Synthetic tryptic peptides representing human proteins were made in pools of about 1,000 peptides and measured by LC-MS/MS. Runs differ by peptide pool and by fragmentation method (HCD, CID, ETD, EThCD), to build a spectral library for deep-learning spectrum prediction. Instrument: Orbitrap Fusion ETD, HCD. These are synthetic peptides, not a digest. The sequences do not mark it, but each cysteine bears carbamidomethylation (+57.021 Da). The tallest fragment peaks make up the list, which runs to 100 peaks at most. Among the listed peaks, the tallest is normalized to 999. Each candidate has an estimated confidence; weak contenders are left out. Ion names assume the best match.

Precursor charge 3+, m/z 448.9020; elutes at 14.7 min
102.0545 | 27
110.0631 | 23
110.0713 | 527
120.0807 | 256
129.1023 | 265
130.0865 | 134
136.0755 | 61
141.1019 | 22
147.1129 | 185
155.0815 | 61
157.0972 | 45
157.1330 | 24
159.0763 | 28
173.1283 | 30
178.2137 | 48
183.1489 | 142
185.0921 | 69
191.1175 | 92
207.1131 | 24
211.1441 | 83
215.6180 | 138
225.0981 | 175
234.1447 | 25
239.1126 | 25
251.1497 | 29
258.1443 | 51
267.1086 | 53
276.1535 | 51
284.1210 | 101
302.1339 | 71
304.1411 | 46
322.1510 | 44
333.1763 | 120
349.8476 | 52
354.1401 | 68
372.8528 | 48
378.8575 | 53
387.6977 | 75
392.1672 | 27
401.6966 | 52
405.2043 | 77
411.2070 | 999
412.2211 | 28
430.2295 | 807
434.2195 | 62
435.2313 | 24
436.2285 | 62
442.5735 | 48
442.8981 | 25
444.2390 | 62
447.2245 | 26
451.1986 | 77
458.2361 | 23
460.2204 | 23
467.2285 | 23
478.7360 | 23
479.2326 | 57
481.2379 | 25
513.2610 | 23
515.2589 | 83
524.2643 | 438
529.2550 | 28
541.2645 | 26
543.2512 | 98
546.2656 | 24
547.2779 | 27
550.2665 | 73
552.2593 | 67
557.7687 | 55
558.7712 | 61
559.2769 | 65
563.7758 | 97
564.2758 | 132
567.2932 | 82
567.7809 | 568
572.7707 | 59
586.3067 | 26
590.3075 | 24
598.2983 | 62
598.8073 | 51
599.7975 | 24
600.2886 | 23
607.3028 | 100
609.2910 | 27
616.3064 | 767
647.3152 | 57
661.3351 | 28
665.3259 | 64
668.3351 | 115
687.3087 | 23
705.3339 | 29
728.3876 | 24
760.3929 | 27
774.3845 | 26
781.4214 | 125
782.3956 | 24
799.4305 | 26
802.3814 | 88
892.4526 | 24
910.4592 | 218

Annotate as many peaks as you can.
{"y1": 147.1129, "y2": 276.1535, "y3": 333.1763, "y4": 430.2295, "y4++": 215.6180, "y5": 567.2932, "y6": 668.3351, "y7": 781.4214, "y8": 910.4592, "y9++": 524.2643, "y9+++": 349.8476, "y10++": 567.7809, "y10+++": 378.8575, "y11++": 616.3064, "y11+++": 411.2070, "b2": 211.1441, "b4": 435.2313, "b5": 564.2758, "b8++": 458.2361, "b11++": 599.7975, "y1-H2O": 129.1023, "y1-NH3": 130.0865, "y2-H2O": 258.1443, "y4-H2O": 412.2211, "y5-NH3": 550.2665, "y8-H2O": 892.4526, "y8-NH3++": 447.2245, "y9-H2O++": 515.2589, "y10-H2O++": 558.7712, "y11-H2O++": 607.3028, "b5-H2O": 546.2656, "b7-H2O": 760.3929, "a2": 183.1489, "precursor-H2O+++": 442.8981, "internal PG": 155.0815, "internal PS-CO": 157.0972, "internal PS": 185.0921, "internal SH": 225.0981, "internal TH": 239.1126, "internal HE": 267.1086, "internal PGE": 284.1210, "internal PSH-H2O": 304.1411, "internal PSH": 322.1510, "internal SHE": 354.1401, "internal PSHE": 451.1986, "internal SHEL": 467.2285, "internal HELT": 481.2379, "internal PSHELT": 665.3259, "E immonium": 102.0545, "H immonium": 110.0713, "y10-H2O++ iso1": 559.2769}

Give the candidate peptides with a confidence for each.
LPSHELTHPGEK
Confidence in the match: high, 99%